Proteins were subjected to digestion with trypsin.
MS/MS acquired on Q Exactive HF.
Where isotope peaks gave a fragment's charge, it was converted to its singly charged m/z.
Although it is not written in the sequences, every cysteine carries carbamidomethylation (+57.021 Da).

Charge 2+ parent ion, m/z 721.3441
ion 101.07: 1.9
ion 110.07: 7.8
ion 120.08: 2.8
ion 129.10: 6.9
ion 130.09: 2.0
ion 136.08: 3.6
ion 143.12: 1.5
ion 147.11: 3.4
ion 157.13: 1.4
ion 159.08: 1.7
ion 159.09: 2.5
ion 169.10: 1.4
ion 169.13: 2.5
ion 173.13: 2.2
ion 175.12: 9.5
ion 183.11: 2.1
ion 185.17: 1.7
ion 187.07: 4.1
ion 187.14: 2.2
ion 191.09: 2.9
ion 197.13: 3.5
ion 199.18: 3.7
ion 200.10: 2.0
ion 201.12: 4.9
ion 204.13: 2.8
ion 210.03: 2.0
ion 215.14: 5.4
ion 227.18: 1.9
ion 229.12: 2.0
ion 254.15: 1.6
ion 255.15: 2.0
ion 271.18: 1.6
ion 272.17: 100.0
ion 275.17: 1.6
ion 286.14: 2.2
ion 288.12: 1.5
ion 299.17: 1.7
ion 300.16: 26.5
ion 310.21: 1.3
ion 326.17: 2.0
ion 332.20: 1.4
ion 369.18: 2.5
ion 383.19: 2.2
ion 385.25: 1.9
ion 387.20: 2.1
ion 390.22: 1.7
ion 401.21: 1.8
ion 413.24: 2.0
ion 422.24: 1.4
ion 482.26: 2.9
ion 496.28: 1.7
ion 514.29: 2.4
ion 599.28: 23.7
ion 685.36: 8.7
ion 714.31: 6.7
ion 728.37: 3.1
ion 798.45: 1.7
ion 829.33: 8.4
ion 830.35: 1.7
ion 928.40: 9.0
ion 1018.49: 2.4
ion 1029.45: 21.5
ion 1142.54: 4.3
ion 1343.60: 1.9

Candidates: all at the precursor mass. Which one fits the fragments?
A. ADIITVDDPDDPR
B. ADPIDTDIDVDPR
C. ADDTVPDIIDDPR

A, peptide ADIITVDDPDDPR. The number of matched b and y ions is 13 for A, 4 for B and 4 for C.

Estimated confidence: 99%
Interpreted peaks:
159.08 a2
173.13 internal TV-CO
175.12 y1
183.11 internal TV-H2O
187.07 b2
187.14 internal IT-CO
197.13 internal IT-H2O
199.18 internal II-CO
201.12 internal TV
215.14 internal IT
227.18 internal II
229.12 internal DI
255.15 y2-NH3
272.17 y2
300.16 b3
385.25 a4
387.20 y3
413.24 b4
496.28 b5-H2O
514.29 b5
599.28 y5
714.31 y6
829.33 y7
928.40 y8
1029.45 y9
1142.54 y10